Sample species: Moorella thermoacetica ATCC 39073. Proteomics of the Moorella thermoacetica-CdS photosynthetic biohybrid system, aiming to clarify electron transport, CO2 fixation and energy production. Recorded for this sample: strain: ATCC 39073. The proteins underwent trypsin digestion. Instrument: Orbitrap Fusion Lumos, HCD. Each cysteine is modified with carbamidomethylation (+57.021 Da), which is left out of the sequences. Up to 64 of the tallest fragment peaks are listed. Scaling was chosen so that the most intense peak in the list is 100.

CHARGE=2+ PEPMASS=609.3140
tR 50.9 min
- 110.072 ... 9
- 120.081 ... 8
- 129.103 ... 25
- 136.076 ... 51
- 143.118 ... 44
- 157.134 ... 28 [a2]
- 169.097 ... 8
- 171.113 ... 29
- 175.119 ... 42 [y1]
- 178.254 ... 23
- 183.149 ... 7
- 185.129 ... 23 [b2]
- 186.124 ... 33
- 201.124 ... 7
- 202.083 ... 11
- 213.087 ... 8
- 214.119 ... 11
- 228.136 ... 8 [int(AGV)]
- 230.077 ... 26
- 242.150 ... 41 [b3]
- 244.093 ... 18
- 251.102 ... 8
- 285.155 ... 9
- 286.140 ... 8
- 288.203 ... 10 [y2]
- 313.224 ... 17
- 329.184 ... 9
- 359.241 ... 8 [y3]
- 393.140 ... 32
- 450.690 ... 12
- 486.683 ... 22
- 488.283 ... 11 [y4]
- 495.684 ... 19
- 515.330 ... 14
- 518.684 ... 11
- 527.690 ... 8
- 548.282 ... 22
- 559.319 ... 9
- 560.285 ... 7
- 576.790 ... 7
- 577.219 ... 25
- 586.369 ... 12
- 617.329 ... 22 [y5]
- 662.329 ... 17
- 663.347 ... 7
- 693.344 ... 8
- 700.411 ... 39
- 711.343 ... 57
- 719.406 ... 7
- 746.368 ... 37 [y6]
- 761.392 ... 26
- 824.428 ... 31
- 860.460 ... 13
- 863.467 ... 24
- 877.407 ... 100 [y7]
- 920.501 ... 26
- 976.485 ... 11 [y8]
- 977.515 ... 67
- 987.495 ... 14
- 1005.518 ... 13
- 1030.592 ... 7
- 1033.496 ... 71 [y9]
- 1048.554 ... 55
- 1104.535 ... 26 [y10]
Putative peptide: LAGVMEEEALR [99%]
Formula: C51H88N14O18S
Precursor error: +1.0 ppm
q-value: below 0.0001
Species: Moorella thermoacetica
Measured neutral mass: 1216.613 Da
Order not fixed by the main ion series: none
Likely co-fragmented peptide: GLAGGYNANLIR, 2+, precursor 609.84. Ions: 171.113 (b2); 515.330 (y4); 586.369 (y5); 700.411 (y6); 920.501 (y8); 977.515 (y9); 1048.554 (y10)